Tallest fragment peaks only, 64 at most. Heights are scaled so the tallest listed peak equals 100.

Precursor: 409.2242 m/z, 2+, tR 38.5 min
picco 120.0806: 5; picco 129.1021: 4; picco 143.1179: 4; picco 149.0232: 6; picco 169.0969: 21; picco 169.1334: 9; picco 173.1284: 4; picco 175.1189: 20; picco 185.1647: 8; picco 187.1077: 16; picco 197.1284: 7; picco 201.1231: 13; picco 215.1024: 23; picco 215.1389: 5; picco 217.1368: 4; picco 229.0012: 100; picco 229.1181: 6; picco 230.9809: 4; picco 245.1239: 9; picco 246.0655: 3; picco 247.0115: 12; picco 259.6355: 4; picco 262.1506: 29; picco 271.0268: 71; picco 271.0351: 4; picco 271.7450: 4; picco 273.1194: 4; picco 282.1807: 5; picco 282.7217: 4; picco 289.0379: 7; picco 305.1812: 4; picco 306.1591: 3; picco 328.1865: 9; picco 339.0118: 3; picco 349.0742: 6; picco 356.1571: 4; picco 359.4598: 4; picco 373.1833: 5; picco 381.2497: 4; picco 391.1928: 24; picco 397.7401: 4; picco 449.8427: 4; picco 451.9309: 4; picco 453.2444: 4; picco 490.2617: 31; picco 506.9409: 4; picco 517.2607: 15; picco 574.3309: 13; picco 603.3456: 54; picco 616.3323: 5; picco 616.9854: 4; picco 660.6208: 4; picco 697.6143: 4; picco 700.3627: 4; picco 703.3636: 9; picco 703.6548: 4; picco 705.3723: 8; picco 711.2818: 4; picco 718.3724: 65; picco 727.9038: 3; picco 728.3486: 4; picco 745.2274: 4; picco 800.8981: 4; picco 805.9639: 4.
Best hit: VDLVESR (confidence 0.99)
Precursor error: -0.3 ppm
Backbone bonds with an ion: 6 of 6
Taxon: Chlamydomonas reinhardtii
Annotation:
picco 120.0806: 5 <n/a>; picco 129.1021: 4 <n/a>; picco 143.1179: 4 <n/a>; picco 149.0232: 6 <n/a>; picco 169.0969: 21 <n/a>; picco 169.1334: 9 <n/a>; picco 173.1284: 4 <n/a>; picco 175.1189: 20 <y1>; picco 185.1647: 8 <n/a>; picco 187.1077: 16 <a2>; picco 197.1284: 7 <n/a>; picco 201.1231: 13 <n/a>; picco 215.1024: 23 <b2>; picco 215.1389: 5 <n/a>; picco 217.1368: 4 <n/a>; picco 229.0012: 100 <n/a>; picco 229.1181: 6 <n/a>; picco 230.9809: 4 <n/a>; picco 245.1239: 9 <y2-NH3>; picco 246.0655: 3 <n/a>; picco 247.0115: 12 <n/a>; picco 259.6355: 4 <n/a>; picco 262.1506: 29 <y2>; picco 271.0268: 71 <n/a>; picco 271.0351: 4 <n/a>; picco 271.7450: 4 <n/a>; picco 273.1194: 4 <n/a>; picco 282.1807: 5 <n/a>; picco 282.7217: 4 <n/a>; picco 289.0379: 7 <n/a>; picco 305.1812: 4 <n/a>; picco 306.1591: 3 <n/a>; picco 328.1865: 9 <b3>; picco 339.0118: 3 <n/a>; picco 349.0742: 6 <n/a>; picco 356.1571: 4 <n/a>; picco 359.4598: 4 <n/a>; picco 373.1833: 5 <y3-H2O>; picco 381.2497: 4 <n/a>; picco 391.1928: 24 <y3>; picco 397.7401: 4 <n/a>; picco 449.8427: 4 <n/a>; picco 451.9309: 4 <n/a>; picco 453.2444: 4 <n/a>; picco 490.2617: 31 <y4>; picco 506.9409: 4 <n/a>; picco 517.2607: 15 <n/a>; picco 574.3309: 13 <n/a>; picco 603.3456: 54 <y5>; picco 616.3323: 5 <n/a>; picco 616.9854: 4 <n/a>; picco 660.6208: 4 <n/a>; picco 697.6143: 4 <n/a>; picco 700.3627: 4 <y6-H2O>; picco 703.3636: 9 <n/a>; picco 703.6548: 4 <n/a>; picco 705.3723: 8 <n/a>; picco 711.2818: 4 <n/a>; picco 718.3724: 65 <y6>; picco 727.9038: 3 <n/a>; picco 728.3486: 4 <n/a>; picco 745.2274: 4 <n/a>; picco 800.8981: 4 <n/a>; picco 805.9639: 4 <n/a>.

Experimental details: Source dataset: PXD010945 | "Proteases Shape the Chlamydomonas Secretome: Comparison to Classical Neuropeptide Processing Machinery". The sample was sourced from Chlamydomonas reinhardtii. Sample conditions: material: soluble secretome of mating gametes; extract: SDS-PAGE gel slice, tryptic digest. The digestion used trypsin. MS instrument: Orbitrap Fusion.